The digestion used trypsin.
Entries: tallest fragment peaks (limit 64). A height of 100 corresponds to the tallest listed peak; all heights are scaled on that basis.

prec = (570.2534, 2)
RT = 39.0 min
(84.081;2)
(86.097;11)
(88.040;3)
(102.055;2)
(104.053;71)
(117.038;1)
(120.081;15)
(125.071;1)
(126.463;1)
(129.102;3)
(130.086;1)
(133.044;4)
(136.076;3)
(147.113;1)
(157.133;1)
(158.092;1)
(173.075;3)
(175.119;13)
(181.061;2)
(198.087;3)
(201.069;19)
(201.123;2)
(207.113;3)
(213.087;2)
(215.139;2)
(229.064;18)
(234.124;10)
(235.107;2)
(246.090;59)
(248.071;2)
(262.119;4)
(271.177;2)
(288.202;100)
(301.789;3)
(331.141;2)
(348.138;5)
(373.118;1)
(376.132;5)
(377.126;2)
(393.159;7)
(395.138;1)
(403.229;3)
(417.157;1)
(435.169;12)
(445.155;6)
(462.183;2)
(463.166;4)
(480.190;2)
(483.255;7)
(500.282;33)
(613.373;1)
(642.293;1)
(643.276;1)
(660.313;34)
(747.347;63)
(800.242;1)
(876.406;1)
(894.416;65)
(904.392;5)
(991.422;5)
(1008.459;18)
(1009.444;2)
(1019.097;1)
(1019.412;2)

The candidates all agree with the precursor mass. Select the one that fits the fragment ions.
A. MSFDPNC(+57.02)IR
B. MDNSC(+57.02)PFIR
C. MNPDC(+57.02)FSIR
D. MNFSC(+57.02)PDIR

Select D (MNFSC(+57.02)PDIR).

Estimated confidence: almost certain, 99%
Annotation: 86.097 [imm. L/I]; 88.040 [imm. D]; 104.053 [imm. M]; 120.081 [imm. F]; 133.044 [imm. C(cam)]; 158.092 [y1-17]; 175.119 [y1]; 207.113 [internal FS-28]; 213.087 [internal PD]; 229.064 [b2-17]; 234.124 [internal NF-28]; 235.107 [internal FS]; 246.090 [b2]; 248.071 [internal SC(+57.02)]; 262.119 [internal NF]; 271.177 [y2-17]; 288.202 [y2]; 373.118 [internal C(+57.02)PD]; 376.132 [b3-17]; 377.126 [internal FSC(+57.02)-18]; 393.159 [b3]; 395.138 [internal FSC(+57.02)]; 403.229 [y3]; 462.183 [b4-18]; 463.166 [b4-17]; 480.190 [b4]; 483.255 [y4-17]; 500.282 [y4]; 660.313 [y5]; 747.347 [y6]; 876.406 [y7-18]; 894.416 [y7]; 991.422 [y8-17]; 1008.459 [y8]